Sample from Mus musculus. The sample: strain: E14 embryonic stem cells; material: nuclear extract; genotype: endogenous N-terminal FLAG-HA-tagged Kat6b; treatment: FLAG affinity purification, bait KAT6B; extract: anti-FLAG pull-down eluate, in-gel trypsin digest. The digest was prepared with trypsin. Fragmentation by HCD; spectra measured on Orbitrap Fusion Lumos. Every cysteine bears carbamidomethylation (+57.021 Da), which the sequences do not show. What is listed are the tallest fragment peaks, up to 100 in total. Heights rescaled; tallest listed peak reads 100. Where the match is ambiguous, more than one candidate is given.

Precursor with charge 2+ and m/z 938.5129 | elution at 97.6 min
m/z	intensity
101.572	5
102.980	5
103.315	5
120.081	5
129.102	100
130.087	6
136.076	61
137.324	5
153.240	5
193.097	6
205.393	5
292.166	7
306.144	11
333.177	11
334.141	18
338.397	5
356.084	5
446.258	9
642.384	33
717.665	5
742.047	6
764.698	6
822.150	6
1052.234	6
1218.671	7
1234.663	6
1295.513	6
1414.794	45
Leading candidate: [Acetyl]-AGYKPVAIQTYPVLGEK
ID confidence: 0.90
Molecular formula: C88H138N20O25 | Calculated mass: 1875.0142 Da | Precursor mass error: -1.6 ppm | Matched intensity: 78% | Cleavages seen: 6 of 16 | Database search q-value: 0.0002 | Organism: Mus musculus | Precursor neutral mass: 1875.011 Da | Residues the ladder does not order: A1-Y3, P5-V6, A7-Y11, P12-V13, G15-K17
Assigned peaks: y1-H2O+ at 129.102; Imm-Y at 136.076; y13+ at 1414.794; y6+ at 642.384; b3+ at 334.141; y3+ at 333.177; a3+ at 306.144; y4+ at 446.258; YK internal at 292.166; y11+ at 1218.671; b11+ at 1234.663; y1-NH3+ at 130.087